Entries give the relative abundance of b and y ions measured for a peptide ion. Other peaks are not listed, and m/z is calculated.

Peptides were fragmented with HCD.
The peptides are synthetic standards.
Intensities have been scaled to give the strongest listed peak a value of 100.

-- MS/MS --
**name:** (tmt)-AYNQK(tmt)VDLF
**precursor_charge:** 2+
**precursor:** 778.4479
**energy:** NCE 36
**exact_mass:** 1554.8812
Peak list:
301.207  15 "b1"
464.271  8 "b2"
532.319  18 "b5(2+)"
578.314  8 "b3"
581.853  10 "b6(2+)"
639.366  100 "b7(2+)"
695.908  9 "b8(2+)"
706.372  9 "b4"
850.524  5 "y5"
978.582  4 "y6"
1092.625  4 "y7"
1255.688  6 "y8"

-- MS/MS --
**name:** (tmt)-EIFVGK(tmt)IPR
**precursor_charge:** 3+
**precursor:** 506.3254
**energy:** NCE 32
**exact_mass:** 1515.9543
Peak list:
175.119  28 "y1"
272.172  18 "y2"
359.213  15 "b1"
385.256  3 "y3"
400.271  5 "y5(2+)"
449.805  6 "y6(2+)"
472.297  20 "b2"
523.340  13 "y7(2+)"
566.860  91 "b6(2+)"
579.882  43 "y8(2+)"
619.365  33 "b3"
623.402  100 "b7(2+)"
671.929  29 "b8(2+)"
718.434  7 "b4"
799.535  9 "y5"
898.604  3 "y6"
1045.672  5 "y7"

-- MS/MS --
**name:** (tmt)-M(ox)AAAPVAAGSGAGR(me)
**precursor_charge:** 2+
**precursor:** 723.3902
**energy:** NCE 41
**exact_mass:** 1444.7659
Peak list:
189.135  49 "y1"
317.193  5 "y3"
374.215  11 "y4"
377.206  24 "b1"
448.243  15 "b2"
461.247  10 "y5"
518.268  14 "y6"
519.280  20 "b3"
589.305  14 "y7"
590.317  32 "b4"
660.342  20 "y8"
759.411  9 "y9"
786.438  9 "b6"
856.464  100 "y10"
857.475  32 "b7"
927.501  36 "y11"
928.512  8 "b8"
998.538  31 "y12"
1069.575  56 "y13"

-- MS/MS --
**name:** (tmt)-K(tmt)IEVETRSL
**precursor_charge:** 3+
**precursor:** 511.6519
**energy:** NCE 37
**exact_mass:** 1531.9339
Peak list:
132.102  11 "y1"
219.134  16 "y2"
294.218  31 "b1(2+)"
350.760  11 "b2(2+)"
375.235  3 "y3"
415.281  66 "b3(2+)"
464.815  31 "b4(2+)"
476.283  57 "y4"
529.337  100 "b5(2+)"
579.860  25 "b6(2+)"
587.428  4 "b1"
605.325  8 "y5"
704.394  22 "y6"
829.555  2 "b3"
833.436  16 "y7"
946.520  13 "y8"

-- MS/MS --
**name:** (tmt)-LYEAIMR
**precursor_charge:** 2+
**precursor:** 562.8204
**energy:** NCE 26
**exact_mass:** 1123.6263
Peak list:
175.119  100 "y1"
306.159  7 "y2"
343.254  41 "b1"
490.281  59 "y4"
506.318  11 "b2"
619.323  11 "y5"
635.360  51 "b3"
706.397  57 "b4"
782.387  40 "y6"
819.481  78 "b5"
950.522  34 "b6"

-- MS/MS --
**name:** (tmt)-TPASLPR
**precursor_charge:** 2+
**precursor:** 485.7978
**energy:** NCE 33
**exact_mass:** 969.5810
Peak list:
175.119  33 "y1"
272.172  16 "y2"
320.692  3 "y6(2+)"
331.218  84 "b1"
385.256  3 "y3"
472.288  3 "y4"
499.308  7 "b3"
543.325  4 "y5"
586.340  37 "b4"
640.378  100 "y6"
699.424  49 "b5"

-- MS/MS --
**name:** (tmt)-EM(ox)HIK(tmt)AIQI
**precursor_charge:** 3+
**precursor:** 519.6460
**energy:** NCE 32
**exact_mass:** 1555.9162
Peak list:
132.102  17 "y1"
260.160  65 "y2"
322.157  100 "b3(2+)"
359.213  26 "b1"
373.245  9 "y3"
378.699  39 "b4(2+)"
506.248  17 "b2"
526.345  9 "y7(2+)"
557.328  70 "b5(2+)"
592.847  96 "b6(2+)"
643.307  57 "b3"
649.389  100 "b7(2+)"
713.418  17 "b8(2+)"
801.540  43 "y5"
914.624  9 "y6"

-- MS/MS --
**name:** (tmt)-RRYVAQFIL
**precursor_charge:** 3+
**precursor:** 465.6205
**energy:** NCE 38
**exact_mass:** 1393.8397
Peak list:
132.102  13 "y1"
245.186  2 "y2"
271.690  1 "b2(2+)"
353.222  1 "b3(2+)"
386.271  1 "b1"
402.756  2 "b4(2+)"
438.274  16 "b5(2+)"
502.304  100 "b6(2+)"
575.838  22 "b7(2+)"
632.380  1 "b8(2+)"
1003.600  3 "b6"

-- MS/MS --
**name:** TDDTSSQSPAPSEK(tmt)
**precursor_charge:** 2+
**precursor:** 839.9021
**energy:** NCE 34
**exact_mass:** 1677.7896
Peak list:
217.082  15 "b2"
332.109  13 "b3"
376.276  23 "y1"
433.157  8 "b4"
505.318  7 "y2"
520.189  6 "b5"
592.350  6 "y3"
607.221  2 "b6"
689.403  100 "y4"
760.440  17 "y5"
822.311  2 "b8"
857.493  94 "y6"
944.525  39 "y7"
1072.584  5 "y8"
1159.616  7 "y9"
1246.648  2 "y10"

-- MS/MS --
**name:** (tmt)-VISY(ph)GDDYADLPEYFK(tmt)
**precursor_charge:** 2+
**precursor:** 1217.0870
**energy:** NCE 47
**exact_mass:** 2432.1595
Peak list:
329.239  100 "b1"
376.276  28 "y1"
442.323  36 "b2"
523.344  14 "y2"
529.355  18 "b3"
686.407  9 "y3"
772.384  2 "b4"
815.450  2 "y4"
829.406  2 "b5"
912.503  8 "y5"
944.433  5 "b6"
1059.460  9 "b7"
1222.523  1 "b8"
1408.587  2 "b10"